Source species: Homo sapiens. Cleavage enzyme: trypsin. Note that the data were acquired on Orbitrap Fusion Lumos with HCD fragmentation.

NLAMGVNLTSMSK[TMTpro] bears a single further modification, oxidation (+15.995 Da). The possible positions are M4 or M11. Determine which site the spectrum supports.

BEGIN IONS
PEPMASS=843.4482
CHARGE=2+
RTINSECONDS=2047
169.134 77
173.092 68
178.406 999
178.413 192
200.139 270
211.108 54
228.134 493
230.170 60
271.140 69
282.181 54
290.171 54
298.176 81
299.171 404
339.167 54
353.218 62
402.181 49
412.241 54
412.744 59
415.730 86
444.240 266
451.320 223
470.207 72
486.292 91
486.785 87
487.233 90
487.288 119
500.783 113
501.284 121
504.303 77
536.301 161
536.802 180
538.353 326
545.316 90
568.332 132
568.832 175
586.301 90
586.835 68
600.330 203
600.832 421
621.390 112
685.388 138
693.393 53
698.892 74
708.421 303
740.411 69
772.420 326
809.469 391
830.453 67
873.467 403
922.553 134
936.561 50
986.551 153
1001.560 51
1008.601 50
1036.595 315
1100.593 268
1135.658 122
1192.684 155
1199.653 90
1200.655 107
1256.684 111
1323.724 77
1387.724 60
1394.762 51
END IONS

The site of modification is M11; the peptide is NLAMGVNLTSM[Oxidation]SK[TMTpro]. M11, not M4, is consistent with y4+ at 772.420, y5+ at 873.467 and y7+ at 1100.593.

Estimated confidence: 99%
Fragment annotation:
- y1+, 451.320
- y2+, 538.353
- y3+, 685.388
- y4+, 772.420
- y5+, 873.467
- y6+, 986.551
- y7+, 1100.593
- y8+, 1199.653
- y8++, 600.330
- y9+, 1256.684
- y10+, 1387.724
- b2+, 228.134
- b3+, 299.171
- b5+, 487.233
- b6+, 586.301
- y3-CH4SO+, 621.390
- y4-CH4SO+, 708.421
- y5-CH4SO+, 809.469
- y6-CH4SO+, 922.553
- y7-CH4SO+, 1036.595
- y8-CH4SO+, 1135.658
- y8-CH4SO++, 568.332
- y9-CH4SO+, 1192.684
- y10-CH4SO+, 1323.724
- y11-CH4SO+, 1394.762
- b2-NH3+, 211.108
- b5-NH3+, 470.207
- a2+, 200.139
- internal-GVN, 271.140
- internal-MGVN, 402.181
- y8-CH4SO++ M+1, 568.832
- y8+ M+1, 1200.655